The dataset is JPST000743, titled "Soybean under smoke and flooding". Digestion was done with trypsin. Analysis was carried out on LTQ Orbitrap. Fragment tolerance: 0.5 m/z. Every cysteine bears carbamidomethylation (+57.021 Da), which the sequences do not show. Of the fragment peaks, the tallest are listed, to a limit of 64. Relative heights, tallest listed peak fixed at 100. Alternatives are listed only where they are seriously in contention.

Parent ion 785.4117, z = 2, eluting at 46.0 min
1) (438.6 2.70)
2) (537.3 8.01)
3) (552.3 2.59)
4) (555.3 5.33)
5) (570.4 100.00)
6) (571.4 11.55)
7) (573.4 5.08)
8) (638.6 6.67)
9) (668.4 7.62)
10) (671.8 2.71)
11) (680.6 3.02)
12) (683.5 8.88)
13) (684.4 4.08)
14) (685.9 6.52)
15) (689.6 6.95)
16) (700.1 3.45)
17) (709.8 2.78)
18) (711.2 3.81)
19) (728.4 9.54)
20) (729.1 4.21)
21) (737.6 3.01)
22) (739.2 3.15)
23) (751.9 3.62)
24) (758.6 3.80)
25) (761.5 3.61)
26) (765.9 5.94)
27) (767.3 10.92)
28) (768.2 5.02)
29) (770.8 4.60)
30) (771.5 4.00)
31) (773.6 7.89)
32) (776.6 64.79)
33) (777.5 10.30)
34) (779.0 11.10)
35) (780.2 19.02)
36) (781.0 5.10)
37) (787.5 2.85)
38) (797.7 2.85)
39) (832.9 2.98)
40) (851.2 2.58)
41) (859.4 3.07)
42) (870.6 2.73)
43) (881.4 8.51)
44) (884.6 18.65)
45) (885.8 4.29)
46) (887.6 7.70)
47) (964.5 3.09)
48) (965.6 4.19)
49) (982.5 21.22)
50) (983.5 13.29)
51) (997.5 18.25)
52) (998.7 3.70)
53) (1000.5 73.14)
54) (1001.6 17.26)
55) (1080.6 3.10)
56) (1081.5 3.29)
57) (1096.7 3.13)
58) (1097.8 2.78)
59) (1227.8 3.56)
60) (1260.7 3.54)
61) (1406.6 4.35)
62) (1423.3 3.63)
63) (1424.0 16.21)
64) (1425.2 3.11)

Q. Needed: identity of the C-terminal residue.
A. K (lysine).

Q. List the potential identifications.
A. {"SIDGTVLSNIPYYK": "near certain"}

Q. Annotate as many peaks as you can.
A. y4-H2O at 552.3 | b6-H2O at 555.3 | y4 at 570.4 | y4 iso1 at 571.4 | b6 at 573.4 | b7-H2O at 668.4 | y5 at 683.5 | y5 iso1 at 684.4 | b8 at 773.6 | prec-H2O++ at 776.6 | y6 at 797.7 | b9-NH3 at 870.6 | y7 at 884.6 | b9 at 887.6 | b10-H2O at 982.5 | b10-H2O iso1 at 983.5 | y8 at 997.5 | y8 iso1 at 998.7 | b10 at 1000.5 | b10 iso1 at 1001.6 | b11-NH3 at 1080.6 | y9 at 1096.7 | b12 at 1260.7 | b13 at 1424.0 | b13 iso1 at 1425.2

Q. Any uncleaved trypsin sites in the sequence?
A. Zero missed sites.

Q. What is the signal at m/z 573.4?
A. The ion observed at m/z 573.4 is b6. It represents the first 6 residues (SIDGTV), charge 1+.